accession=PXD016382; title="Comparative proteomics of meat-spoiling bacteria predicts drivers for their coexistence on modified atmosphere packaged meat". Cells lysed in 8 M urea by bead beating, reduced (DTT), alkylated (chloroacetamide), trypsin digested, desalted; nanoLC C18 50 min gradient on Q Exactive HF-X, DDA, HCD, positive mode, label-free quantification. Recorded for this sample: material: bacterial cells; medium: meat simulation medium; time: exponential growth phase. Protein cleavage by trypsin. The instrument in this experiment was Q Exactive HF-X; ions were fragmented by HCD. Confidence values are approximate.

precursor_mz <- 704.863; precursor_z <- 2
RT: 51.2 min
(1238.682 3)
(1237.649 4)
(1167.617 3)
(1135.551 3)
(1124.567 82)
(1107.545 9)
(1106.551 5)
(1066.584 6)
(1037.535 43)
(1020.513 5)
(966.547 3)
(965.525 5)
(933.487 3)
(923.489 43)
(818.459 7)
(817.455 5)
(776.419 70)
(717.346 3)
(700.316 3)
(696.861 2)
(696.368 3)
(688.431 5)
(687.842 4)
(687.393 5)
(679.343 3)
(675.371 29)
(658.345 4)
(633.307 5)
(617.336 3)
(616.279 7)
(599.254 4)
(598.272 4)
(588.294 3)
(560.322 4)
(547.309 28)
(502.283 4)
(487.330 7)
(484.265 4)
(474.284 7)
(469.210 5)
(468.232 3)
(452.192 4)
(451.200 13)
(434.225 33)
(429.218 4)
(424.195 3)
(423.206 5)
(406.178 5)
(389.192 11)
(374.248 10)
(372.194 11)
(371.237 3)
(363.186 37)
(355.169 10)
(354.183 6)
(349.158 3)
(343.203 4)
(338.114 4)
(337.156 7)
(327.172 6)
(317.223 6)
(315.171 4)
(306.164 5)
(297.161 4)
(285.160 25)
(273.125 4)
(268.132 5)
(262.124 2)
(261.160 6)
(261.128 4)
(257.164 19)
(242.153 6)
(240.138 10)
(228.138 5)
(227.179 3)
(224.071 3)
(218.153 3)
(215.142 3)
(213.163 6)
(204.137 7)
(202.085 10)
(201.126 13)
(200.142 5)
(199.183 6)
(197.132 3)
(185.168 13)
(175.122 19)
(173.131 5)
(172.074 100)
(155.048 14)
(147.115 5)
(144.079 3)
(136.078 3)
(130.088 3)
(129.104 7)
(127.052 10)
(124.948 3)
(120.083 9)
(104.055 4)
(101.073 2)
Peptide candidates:
1. GNISNFTQLAGMR	confident, 99%
Formula: C59H97N19O19S; Calculated mass: 1407.6929 Da; Share of listed intensity explained: 71%; Backbone bonds with an ion: 11 of 12; Stretches of unproven order: G1-N2
Identified fragments:
m/z 172.074: b2
m/z 1124.567: y10
m/z 776.419: y7
m/z 923.489: y8
m/z 1037.535: y9
m/z 363.186: y3
m/z 434.225: y4
m/z 675.371: y6
m/z 547.309: y5
m/z 285.160: b3
m/z 175.122: y1
m/z 257.164: a3
m/z 155.048: b2-NH3
m/z 201.126: int IS
m/z 372.194: b4
m/z 355.169: b4-NH3
m/z 202.085: int SN
m/z 1107.545: y10-NH3
m/z 120.083: Imm-F
m/z 616.279: b6-NH3
m/z 354.183: b4-H2O
m/z 242.153: int QL
m/z 173.131: int IS-CO
m/z 633.307: b6
m/z 268.132: b3-NH3
m/z 1106.551: y10-H2O
m/z 200.142: int NI-CO
m/z 306.164: y2
m/z 1020.513: y9-NH3
m/z 469.210: b5-NH3
m/z 228.138: int NI
m/z 315.171: int NIS
m/z 297.161: int NIS-H2O
m/z 1237.649: y11
m/z 343.203: int TQL
m/z 429.218: int NISN
m/z 658.345: y6-NH3
m/z 104.055: Imm-M
m/z 349.158: int SNF
m/z 144.079: a2
m/z 101.073: Imm-Q
m/z 262.124: int NF